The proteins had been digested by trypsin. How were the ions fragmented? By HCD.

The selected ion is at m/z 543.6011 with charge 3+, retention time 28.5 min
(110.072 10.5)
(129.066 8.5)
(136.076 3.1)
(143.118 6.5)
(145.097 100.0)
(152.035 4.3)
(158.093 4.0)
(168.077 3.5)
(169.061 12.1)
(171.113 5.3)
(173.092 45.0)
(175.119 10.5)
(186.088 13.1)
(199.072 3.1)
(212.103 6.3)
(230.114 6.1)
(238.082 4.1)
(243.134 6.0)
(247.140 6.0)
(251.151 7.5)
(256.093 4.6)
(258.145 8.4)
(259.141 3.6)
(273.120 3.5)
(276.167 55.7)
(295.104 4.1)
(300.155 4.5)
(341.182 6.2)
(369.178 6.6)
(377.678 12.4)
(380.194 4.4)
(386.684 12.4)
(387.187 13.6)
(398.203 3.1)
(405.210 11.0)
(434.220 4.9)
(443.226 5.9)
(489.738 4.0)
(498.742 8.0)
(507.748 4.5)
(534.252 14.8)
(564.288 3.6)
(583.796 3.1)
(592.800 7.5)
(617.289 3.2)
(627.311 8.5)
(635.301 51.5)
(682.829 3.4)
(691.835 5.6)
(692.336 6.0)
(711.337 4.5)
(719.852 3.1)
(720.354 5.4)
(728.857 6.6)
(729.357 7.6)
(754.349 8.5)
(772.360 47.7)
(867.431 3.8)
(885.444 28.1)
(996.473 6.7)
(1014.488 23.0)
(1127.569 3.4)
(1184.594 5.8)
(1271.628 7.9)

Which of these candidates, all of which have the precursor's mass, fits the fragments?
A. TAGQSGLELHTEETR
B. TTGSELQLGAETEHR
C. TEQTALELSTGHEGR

Choice A (TAGQSGLELHTEETR). In terms of matched b and y ions, the counts are 19 for A, 1 for B and 1 for C.

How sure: 0.99
Identified fragments:
- Imm-H, 110.072
- int. AG, 129.066
- int. GL-CO, 143.118
- a2, 145.097
- y1-NH3, 158.093
- int. GL, 171.113
- b2, 173.092
- y1, 175.119
- int. GQ, 186.088
- b3-H2O, 212.103
- b3, 230.114
- int. LE, 243.134
- int. LH, 251.151
- int. SGL, 258.145
- y2-NH3, 259.141
- int. GQS, 273.120
- y2, 276.167
- int. GLE, 300.155
- y6-H2O++, 377.678
- int. ELH, 380.194
- y6++, 386.684
- int. SGLE, 387.187
- y3, 405.210
- y7-H2O++, 434.220
- y7++, 443.226
- y8-H2O++, 498.742
- y8++, 507.748
- y4, 534.252
- y9++, 564.288
- y10-H2O++, 583.796
- y10++, 592.800
- y5-H2O, 617.289
- y11-H2O++, 627.311
- y5, 635.301
- y12-NH3++, 691.835
- y12-NH3++ isotope, 692.336
- y13-H2O++, 719.852
- y13-H2O++ isotope, 720.354
- y13++, 728.857
- y13++ isotope, 729.357
- y6-H2O, 754.349
- y6, 772.360
- y7-H2O, 867.431
- y7, 885.444
- y8-H2O, 996.473
- y8, 1014.488
- y9, 1127.569
- y10, 1184.594
- y11, 1271.628